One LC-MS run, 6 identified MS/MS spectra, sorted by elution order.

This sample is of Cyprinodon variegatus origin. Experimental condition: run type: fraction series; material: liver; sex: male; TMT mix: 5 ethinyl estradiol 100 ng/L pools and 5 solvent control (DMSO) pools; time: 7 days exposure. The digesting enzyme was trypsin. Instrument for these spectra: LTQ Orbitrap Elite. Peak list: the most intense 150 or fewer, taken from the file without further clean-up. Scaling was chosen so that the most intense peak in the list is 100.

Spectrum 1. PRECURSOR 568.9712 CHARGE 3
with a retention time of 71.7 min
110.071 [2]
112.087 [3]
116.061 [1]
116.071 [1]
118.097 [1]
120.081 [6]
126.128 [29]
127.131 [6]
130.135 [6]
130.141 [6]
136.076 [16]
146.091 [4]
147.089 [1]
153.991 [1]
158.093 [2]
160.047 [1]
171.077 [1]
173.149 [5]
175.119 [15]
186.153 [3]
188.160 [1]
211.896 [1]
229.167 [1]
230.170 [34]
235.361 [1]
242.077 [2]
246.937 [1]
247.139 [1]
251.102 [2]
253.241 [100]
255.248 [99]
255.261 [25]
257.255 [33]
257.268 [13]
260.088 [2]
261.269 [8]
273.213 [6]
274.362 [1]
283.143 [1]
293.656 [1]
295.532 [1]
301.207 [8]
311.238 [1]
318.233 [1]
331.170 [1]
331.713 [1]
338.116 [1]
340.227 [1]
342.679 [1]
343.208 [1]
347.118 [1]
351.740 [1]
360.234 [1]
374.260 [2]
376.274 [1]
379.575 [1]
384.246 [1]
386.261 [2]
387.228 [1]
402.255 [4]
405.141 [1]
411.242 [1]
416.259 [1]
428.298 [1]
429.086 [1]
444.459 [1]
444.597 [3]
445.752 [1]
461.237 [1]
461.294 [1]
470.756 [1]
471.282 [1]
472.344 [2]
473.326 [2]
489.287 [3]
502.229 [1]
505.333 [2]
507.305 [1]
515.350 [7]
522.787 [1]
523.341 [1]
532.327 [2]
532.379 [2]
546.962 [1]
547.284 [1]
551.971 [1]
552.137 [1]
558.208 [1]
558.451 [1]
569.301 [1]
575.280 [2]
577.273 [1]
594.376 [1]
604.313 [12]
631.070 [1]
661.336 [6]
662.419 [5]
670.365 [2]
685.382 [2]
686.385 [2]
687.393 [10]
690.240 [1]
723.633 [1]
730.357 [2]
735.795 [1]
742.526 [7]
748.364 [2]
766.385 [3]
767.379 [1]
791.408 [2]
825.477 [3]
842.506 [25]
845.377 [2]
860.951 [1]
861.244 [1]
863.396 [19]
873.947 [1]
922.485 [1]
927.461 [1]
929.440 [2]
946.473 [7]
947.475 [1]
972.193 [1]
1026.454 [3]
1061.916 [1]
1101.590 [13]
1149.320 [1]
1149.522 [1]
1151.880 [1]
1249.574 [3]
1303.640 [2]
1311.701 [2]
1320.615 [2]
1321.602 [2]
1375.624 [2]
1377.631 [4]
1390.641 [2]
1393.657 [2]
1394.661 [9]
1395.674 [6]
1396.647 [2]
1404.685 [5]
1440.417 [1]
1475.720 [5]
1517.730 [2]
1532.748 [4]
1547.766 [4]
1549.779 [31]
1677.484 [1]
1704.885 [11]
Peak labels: 230.170 tag ion, 126.128 reporter ion, 842.506 y4, 863.396 b7, 136.076 Imm-Y, 175.119 y1, 1101.590 y7, 604.313 b4, 1704.885 parent, 301.207 b1, 515.350 y2-NH3, 120.081 Imm-F, 127.131 reporter ion, 130.135 reporter ion, 273.213 a1, 661.336 b5, 130.141 reporter ion, 1404.685 y10, 662.419 y3-NH3, 402.255 b2, 825.477 y4-NH3, 489.287 b3, 1026.454 b8, 112.087 Imm-R-NH3, 374.260 a2, 748.364 b6, 845.377 b7-H2O, 1303.640 y9, 532.379 y2, 242.077 int(SDG-H2O), 260.088 int(SDG), 730.357 b6-H2O, 158.093 y1-NH3, 471.282 b3-H2O, 461.294 a3, 384.246 b2-H2O, 470.756 y5-NH3++, 522.787 y6++, 331.713 y3-NH3++, 340.227 y3++, 347.118 int(SDGS)
Match: [+229.1629]-ATSDGSDYFK[+229.1629]R
Confidence: 99%
Chemical formula: C69[13C]8H119N17[15N]2O24 | Error: +1.9 ppm | Explained intensity: 36% | Neutral mass: 1703.892 Da

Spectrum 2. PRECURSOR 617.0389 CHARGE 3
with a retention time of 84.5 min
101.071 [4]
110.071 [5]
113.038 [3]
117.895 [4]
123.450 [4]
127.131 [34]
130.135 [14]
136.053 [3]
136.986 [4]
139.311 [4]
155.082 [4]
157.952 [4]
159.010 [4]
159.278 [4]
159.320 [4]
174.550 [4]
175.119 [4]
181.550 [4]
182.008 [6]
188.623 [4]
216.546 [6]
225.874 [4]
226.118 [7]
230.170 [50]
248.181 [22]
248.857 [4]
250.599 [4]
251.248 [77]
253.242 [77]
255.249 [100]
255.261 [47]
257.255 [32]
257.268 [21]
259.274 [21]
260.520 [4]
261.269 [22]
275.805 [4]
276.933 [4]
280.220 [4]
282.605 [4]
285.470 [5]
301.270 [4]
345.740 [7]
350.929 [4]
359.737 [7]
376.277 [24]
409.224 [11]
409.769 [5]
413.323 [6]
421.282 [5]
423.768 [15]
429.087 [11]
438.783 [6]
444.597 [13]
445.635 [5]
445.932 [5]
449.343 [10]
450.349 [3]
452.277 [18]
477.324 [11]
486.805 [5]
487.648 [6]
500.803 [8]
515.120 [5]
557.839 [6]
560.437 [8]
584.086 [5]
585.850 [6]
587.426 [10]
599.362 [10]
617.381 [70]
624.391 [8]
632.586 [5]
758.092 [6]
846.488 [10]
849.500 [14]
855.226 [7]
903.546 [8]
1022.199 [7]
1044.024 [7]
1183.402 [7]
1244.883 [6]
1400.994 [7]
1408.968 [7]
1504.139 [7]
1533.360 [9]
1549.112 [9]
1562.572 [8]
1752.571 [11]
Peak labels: 230.170 tag ion, 127.131 reporter ion, 376.277 y1, 452.277 b4++, 423.768 b3++, 130.135 reporter ion, 849.500 y5, 477.324 y2, 587.426 b1, 903.546 b4, 624.391 y3, 500.803 b5++, 359.737 b2++, 101.071 Imm-Q
Match: [+229.1629]-K[+229.1629]MQGPPQFTK[+229.1629]
Confidence: 90%
Chemical formula: C76[13C]12H144N17[15N]3O20S | Error: +2.6 ppm | Explained intensity: 21% | Neutral mass: 1848.095 Da

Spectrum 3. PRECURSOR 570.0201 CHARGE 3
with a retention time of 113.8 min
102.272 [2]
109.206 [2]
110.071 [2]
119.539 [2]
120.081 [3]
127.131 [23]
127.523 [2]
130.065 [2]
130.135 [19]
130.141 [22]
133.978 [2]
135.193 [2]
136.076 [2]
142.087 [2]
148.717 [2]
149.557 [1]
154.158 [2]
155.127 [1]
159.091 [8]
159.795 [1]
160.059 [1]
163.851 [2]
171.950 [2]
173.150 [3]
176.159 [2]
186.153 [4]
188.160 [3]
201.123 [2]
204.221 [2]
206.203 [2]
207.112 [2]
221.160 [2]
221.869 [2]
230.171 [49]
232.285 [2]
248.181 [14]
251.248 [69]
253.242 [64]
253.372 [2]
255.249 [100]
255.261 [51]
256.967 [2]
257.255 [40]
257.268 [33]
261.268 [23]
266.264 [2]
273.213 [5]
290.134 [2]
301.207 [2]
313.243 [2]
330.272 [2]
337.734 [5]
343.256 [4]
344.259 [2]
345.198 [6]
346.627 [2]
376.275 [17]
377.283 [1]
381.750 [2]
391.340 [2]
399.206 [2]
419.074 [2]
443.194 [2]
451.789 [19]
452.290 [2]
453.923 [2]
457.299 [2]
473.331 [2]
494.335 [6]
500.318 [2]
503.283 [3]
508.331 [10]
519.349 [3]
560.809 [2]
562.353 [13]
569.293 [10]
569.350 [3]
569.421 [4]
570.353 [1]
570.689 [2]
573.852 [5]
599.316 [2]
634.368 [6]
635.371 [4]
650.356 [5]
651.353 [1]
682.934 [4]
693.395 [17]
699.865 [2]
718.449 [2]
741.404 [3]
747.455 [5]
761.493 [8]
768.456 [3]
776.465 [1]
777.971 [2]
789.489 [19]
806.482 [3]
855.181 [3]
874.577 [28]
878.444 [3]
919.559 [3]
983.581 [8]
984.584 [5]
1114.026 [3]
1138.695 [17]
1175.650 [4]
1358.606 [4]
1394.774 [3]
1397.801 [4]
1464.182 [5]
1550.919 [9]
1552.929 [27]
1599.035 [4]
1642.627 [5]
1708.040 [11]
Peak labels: 230.171 tag ion, 127.131 reporter ion, 130.141 reporter ion, 451.789 b4++, 130.135 reporter ion, 789.489 b3, 693.395 y3, 376.275 y1, 562.353 y2, 1708.040 parent, 508.331 b5++, 159.091 Imm-W, 761.493 a3, 345.198 b1, 573.852 b6++, 806.482 y4, 919.559 y5, 452.290 b4++ isotope, 377.283 y1 isotope
Match: [+229.1629]-DK[+229.1629]SIIMWK[+229.1629]
Confidence: 90%
Chemical formula: C71[13C]12H137N14[15N]3O18S | Error: +1.3 ppm | Explained intensity: 26% | Neutral mass: 1707.038 Da

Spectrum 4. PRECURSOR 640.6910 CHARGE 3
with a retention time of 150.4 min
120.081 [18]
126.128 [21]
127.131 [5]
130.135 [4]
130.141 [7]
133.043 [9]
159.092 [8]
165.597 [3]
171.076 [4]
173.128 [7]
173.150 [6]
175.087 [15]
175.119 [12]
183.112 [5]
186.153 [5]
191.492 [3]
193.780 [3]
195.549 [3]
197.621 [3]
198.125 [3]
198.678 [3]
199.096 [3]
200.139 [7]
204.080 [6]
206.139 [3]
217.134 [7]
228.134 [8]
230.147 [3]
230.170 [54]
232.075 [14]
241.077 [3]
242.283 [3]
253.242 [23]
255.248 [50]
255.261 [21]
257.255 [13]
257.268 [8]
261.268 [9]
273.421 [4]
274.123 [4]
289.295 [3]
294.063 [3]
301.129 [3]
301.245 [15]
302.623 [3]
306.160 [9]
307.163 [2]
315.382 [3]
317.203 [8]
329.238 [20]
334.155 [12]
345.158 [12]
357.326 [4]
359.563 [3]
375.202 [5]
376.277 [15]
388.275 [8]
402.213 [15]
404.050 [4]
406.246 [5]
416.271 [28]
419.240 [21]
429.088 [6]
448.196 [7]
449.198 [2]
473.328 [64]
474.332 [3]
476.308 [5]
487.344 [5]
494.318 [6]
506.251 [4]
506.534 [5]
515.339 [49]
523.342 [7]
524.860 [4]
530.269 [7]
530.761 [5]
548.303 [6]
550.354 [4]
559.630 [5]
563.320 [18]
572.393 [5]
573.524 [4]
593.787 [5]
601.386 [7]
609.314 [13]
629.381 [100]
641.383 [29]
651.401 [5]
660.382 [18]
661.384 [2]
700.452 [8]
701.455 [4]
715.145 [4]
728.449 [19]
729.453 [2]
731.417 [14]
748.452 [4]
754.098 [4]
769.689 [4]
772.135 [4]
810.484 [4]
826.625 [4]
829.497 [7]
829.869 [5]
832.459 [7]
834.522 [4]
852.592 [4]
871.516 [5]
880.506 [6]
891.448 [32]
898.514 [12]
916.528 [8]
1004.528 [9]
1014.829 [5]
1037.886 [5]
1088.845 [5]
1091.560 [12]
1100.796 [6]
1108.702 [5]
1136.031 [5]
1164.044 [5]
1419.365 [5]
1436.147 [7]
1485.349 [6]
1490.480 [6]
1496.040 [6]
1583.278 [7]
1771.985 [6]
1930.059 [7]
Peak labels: 629.381 b4, 230.170 tag ion, 515.339 b3, 891.448 y7, 416.271 b2, 126.128 reporter ion, 419.240 y3, 728.449 b5, 660.382 y5, 120.081 Imm-F, 402.213 y3-NH3, 731.417 y6, 175.119 y1, 898.514 b7-H2O, 1091.560 y9, 345.158 int(LC[+57.0215]A), 133.043 Imm-C(cam), 1004.528 y8, 388.275 a2, 916.528 b7, 700.452 a5, 317.203 b1, 530.269 y4-NH3, 601.386 a4, 829.497 b6, 130.141 reporter ion, 127.131 reporter ion, 487.344 a3, 130.135 reporter ion, 701.455 a5 isotope, 661.384 y5 isotope, 729.453 b5 isotope
Match: [+229.1629]-SVVNVTSLC[+57.0215]ALQPFR
Confidence: 99%
Chemical formula: C82[13C]4H143N22[15N]O24S | Error: +0.5 ppm | Explained intensity: 43% | Neutral mass: 1919.051 Da

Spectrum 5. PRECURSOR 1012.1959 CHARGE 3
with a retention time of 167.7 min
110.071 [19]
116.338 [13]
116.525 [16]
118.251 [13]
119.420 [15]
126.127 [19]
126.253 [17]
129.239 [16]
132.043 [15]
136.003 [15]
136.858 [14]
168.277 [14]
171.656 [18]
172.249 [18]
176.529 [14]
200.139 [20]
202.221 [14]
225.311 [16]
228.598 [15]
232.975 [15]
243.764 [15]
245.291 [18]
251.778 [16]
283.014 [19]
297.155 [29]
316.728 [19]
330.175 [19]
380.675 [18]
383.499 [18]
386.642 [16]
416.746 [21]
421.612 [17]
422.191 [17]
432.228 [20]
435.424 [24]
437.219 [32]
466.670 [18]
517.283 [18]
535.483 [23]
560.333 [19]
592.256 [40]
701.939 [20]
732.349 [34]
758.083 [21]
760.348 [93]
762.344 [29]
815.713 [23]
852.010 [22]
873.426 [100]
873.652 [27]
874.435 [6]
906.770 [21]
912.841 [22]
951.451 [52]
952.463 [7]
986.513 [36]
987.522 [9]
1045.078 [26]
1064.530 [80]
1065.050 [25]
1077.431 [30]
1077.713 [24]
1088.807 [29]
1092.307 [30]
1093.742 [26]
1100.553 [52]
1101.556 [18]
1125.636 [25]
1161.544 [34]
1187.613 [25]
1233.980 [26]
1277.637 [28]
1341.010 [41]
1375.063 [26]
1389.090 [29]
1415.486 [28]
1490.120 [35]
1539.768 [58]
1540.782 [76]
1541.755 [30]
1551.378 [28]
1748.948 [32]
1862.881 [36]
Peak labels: 873.426 b6, 760.348 b5, 1064.530 y8, 1540.782 y12 isotope, 1539.768 y12, 951.451 y7, 1100.553 b8, 592.256 b3, 986.513 b7, 732.349 a5, 297.155 int(PAQ), 432.228 b2, 110.071 Imm-H, 126.127 reporter ion, 1101.556 b8 isotope, 987.522 b7 isotope, 952.463 y7 isotope, 874.435 b6 isotope
Match: [+229.1629]-SDC[+57.0215]PALLNPAQVPQHLLLMC[+57.0215]C[+57.0215]VLR
Confidence: 90%
Chemical formula: C128[13C]4H221N36[15N]O36S4 | Error: +2.3 ppm | Explained intensity: 34% | Neutral mass: 3033.566 Da

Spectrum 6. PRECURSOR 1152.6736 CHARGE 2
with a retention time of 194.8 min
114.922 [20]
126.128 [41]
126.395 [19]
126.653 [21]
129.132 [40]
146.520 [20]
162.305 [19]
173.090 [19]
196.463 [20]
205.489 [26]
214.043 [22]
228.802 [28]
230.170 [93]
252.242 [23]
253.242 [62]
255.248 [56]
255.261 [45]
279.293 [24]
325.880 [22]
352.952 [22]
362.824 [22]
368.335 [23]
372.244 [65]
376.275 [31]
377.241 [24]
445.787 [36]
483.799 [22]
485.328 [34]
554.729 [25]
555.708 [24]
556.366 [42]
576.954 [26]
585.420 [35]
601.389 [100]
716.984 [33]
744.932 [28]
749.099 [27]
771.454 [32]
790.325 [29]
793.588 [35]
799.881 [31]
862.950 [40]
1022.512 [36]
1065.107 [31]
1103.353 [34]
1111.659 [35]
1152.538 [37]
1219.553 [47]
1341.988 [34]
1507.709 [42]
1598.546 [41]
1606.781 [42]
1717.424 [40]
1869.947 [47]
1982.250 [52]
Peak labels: 601.389 y3, 230.170 tag ion, 372.244 b2, 556.366 b4, 126.128 reporter ion, 129.132 reporter ion, 485.328 b3, 771.454 b7, 376.275 y1
Match: [+229.1629]-AALAGGTTMILDFVIPQK[+229.1629]
Confidence: 90%
Chemical formula: C100[13C]8H180N22[15N]2O28S | Error: -0.1 ppm | Explained intensity: 25% | Neutral mass: 2303.333 Da